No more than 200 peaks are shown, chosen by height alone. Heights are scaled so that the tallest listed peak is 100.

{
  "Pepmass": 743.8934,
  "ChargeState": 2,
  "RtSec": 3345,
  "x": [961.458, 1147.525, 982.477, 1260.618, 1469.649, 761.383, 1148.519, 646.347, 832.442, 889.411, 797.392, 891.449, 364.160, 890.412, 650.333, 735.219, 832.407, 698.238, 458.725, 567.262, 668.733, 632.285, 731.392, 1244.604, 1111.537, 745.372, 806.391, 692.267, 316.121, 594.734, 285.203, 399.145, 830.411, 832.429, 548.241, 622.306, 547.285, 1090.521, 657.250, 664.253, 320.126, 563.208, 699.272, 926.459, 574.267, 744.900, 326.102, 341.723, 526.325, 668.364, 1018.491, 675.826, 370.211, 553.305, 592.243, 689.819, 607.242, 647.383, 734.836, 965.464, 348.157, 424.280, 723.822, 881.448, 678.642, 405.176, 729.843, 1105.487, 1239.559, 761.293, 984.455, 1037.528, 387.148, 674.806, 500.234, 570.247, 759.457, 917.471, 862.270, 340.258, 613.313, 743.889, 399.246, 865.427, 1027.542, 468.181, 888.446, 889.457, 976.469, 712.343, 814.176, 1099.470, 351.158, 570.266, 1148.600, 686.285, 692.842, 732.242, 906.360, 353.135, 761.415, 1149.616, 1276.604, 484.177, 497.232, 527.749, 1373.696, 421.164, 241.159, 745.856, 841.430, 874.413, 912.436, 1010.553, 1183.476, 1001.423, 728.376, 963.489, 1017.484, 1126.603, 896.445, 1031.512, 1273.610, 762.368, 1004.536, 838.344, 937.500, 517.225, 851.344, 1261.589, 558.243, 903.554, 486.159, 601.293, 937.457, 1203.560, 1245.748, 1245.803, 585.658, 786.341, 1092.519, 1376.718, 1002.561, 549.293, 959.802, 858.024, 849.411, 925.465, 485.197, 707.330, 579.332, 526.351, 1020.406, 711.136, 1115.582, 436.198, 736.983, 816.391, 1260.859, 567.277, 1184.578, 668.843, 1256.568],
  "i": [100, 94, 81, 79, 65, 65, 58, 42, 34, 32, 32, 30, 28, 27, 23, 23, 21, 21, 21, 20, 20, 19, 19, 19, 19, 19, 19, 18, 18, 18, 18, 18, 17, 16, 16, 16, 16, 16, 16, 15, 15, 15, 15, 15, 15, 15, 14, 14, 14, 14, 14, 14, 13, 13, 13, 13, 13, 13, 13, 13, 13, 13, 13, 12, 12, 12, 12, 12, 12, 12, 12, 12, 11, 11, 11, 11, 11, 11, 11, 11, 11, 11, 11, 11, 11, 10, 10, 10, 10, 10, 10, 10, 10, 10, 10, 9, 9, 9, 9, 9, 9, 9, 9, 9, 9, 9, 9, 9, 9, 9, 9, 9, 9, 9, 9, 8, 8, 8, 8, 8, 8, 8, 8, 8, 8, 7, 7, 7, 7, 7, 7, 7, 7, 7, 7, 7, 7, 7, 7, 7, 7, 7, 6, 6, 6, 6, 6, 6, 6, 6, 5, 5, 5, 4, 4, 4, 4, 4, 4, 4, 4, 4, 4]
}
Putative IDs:
* LLLGEEADTQELR	very high, 99%
Modified residues: none
Formula: C63H107N17O24
Theoretical neutral mass: 1485.7675 Da
Mass error: +3.2 ppm
Share of listed intensity explained: 23%
Backbone bonds with an ion: 8 of 12
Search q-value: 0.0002
Neutral mass: 1485.772 Da
Ions assigned: 646.35: y_5 | 761.38: y_6 | 832.41: y_7 | 961.46: y_8 | 1090.52: y_9 | 1147.53: y_10 | 574.27: y_10²⁺ | 1260.62: y_11 | 1373.70: y_12 | 340.26: b_3 | 526.33: b_5 | 841.43: b_8 | 622.31: y_11-NH3²⁺ | 743.89: precursor²⁺ | 1148.52: y_10+i

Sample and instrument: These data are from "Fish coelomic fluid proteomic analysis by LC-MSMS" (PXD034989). The enzyme used for digestion was trypsin. Acquisition instrument: timsTOF Pro.